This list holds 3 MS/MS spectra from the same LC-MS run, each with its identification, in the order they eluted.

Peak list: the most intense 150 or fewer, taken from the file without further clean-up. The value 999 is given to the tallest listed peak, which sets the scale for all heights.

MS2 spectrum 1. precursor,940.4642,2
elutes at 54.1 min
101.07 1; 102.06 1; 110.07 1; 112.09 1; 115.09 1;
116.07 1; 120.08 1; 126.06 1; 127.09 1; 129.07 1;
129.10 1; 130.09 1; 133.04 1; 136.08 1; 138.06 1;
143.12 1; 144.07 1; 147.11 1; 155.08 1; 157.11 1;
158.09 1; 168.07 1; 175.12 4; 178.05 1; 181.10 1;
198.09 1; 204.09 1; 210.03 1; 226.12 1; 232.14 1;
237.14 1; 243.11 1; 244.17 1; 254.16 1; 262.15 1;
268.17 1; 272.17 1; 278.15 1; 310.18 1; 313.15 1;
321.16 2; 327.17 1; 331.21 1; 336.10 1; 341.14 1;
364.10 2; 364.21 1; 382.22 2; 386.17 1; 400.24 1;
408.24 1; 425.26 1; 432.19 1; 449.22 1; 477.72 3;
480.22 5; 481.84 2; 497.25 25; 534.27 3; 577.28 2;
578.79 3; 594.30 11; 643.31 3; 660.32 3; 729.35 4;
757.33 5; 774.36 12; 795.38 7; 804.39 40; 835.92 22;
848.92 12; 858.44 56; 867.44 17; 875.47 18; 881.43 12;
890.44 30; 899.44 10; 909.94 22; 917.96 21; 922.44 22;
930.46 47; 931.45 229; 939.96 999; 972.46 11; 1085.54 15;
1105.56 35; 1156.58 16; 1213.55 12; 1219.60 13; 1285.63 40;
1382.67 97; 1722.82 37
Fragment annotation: y1 +R at 175.12; y4 +QQY at 594.30; y9 at 1105.56; y10 +N at 1219.60; y11 +Y at 1382.67; y14 +PQD at 1722.82; b2 +RP at 254.16; b3 +Q at 382.22; b4 +D at 497.25; b5 +Y at 660.32; b6 +N at 774.36; b8 +PT at 972.46; b9 +L at 1085.54; b10 +A at 1156.58; b10^2 at 578.79; b11 +E at 1285.63; b11^2 at 643.31; y1-H2O at 157.11; y1-NH3 at 158.09; y2-NH3 at 321.16; y3-NH3 at 449.22; y4-NH3 at 577.28; y7-NH3 at 890.44; y13-H2O^2 at 804.39; b2-NH3 at 237.14; b3-H2O at 364.21; b4-NH3 at 480.22; b6-NH3 at 757.33; b8-H2O^2 at 477.72; b9-H2O^2 at 534.27; p-NH3^2 at 931.45; p^2 at 939.96; int. PQ at 226.12; int. NPT at 313.15; int. PQD at 341.14; int. EQQ at 386.17; imm(Q) at 101.07; imm(E) at 102.06; imm(R-NH3) at 112.09; imm(Y) at 136.08
Assignment: RPQDYNPTLAEQQYR picked at isotope +1, very strong, 99%
Chemical formula: C81H123N25O27
Cleavages seen: 11 of 14
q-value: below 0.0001

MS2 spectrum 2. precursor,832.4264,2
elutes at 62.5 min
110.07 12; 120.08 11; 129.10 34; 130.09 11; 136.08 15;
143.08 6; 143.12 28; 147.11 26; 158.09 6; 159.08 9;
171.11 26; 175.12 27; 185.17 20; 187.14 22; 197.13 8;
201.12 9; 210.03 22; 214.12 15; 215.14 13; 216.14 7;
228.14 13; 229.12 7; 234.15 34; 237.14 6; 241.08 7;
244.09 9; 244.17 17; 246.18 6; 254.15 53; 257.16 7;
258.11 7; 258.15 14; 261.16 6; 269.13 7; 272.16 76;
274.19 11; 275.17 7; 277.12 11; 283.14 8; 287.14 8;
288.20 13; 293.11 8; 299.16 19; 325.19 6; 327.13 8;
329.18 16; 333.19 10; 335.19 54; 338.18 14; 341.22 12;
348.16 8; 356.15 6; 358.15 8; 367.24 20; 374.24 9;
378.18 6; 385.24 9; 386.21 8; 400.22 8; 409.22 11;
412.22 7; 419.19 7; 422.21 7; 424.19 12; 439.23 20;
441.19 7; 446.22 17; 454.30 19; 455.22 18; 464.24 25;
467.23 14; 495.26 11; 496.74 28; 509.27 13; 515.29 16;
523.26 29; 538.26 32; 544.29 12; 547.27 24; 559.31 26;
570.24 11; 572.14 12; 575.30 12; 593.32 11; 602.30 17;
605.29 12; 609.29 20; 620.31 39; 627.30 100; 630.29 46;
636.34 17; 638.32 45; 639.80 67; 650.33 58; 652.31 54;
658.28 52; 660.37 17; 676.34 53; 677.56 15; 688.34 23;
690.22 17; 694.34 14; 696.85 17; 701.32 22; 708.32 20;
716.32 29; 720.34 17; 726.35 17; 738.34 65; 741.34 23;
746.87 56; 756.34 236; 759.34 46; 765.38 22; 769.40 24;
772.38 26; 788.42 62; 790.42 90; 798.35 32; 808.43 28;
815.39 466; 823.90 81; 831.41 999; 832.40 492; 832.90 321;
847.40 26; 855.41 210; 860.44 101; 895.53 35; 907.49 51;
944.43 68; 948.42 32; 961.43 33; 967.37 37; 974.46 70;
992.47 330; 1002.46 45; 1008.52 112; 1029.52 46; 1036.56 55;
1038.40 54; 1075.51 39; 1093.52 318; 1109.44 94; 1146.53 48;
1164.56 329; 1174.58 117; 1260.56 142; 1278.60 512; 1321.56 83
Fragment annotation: y1 +K at 147.11; y2 +S at 234.15; y3 +T at 335.19; y4 +E at 464.24; y5 +Y at 627.30; y6 +E at 756.34; y7 +V at 855.41; y8 +H at 992.47; y8^2 at 496.74; y9 +T at 1093.52; y9^2 at 547.27; y10 +A at 1164.56; y11 +N at 1278.60; y11^2 at 639.80; y13^2 +TI at 746.87; b2 +GI at 171.11; b3 +T at 272.16; b4 +I at 385.24; b8 at 808.43; b9 +V at 907.49; b10 +E at 1036.56; y1-H2O at 129.10; y1-NH3 at 130.09; y2-H2O at 216.14; y4-H2O at 446.22; y5-H2O at 609.29; y6-H2O at 738.34; y8-H2O at 974.46; y9-H2O at 1075.51; y9-H2O^2 at 538.26; b3-H2O at 254.15; b4-H2O at 367.24; b8-H2O at 790.42; a2 at 143.12; a3 at 244.17; int. IT-CO at 187.14; int. IT-H2O at 197.13; int. VE-CO at 201.12; int. IT at 215.14; int. IN at 228.14; int. VE at 229.12; int. HV at 237.14; int. NAT-H2O at 269.13; int. NAT at 287.14; int. EY at 293.11; int. TIN at 329.18; int. THV at 338.18; int. ATHV at 409.22; int. NATH at 424.19; int. THVE at 467.23; imm(H) at 110.07; imm(Y) at 136.08
Assignment: GITINATHVEYETSK picked at isotope +1, very strong, 99%
Chemical formula: C72H115N19O26
Cleavages seen: 13 of 14
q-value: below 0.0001

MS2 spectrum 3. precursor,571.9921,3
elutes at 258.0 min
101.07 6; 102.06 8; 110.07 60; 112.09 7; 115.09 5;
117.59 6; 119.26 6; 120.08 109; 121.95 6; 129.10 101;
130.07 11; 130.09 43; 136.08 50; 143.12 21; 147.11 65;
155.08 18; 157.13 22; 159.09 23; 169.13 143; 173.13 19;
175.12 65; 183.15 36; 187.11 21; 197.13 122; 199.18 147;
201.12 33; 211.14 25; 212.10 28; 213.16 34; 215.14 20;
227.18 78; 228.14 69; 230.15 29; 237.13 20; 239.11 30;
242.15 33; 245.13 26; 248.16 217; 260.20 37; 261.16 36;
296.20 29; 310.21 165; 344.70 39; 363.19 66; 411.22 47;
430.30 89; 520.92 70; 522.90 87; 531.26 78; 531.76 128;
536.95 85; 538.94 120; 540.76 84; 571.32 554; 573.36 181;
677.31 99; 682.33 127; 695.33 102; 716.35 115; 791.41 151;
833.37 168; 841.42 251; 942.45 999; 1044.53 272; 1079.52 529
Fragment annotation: y1 +K at 147.11; y2 +T at 248.16; y3 +D at 363.19; y6 +FW(diox)I at 841.42; y7 +T at 942.45; y8 +H at 1079.52; b2 +LL at 227.18; y1-H2O at 129.10; y1-NH3 at 130.09; y2-H2O at 230.15; y5-NH3 at 677.31; y8-H2O^2 at 531.26; a2 at 199.18; int. PV-CO at 169.13; int. PV at 197.13; int. LP at 211.14; int. VL at 213.16; int. VH at 237.13; int. HT at 239.11; int. LPV at 310.21; imm(H) at 110.07; imm(F) at 120.08; imm(W) at 159.09
Assignment: LLPVLVHTFW(diox)IDTK, strong, 85%; else something unlisted, very weak, 15%
Chemical formula: C83H128N18O21
Cleavages seen: 7 of 13
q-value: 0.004

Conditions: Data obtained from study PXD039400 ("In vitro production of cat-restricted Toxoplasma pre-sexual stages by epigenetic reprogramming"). The study covers Homo sapiens and Toxoplasma gondii RH. The sample: strain: RH AP2XII-1 mAID / AP2XI-2 mAID; material: infected human foreskin fibroblast cells; genotype: AP2XII-1 and AP2XI-2 conditional double knockdown (auxin-inducible degron); treatment: indole-3-acetic acid (AP2 depletion); time: 48 h; medium: DMEM with 10% fetal bovine serum. Protease: trypsin. MS instrument: Q Exactive HF.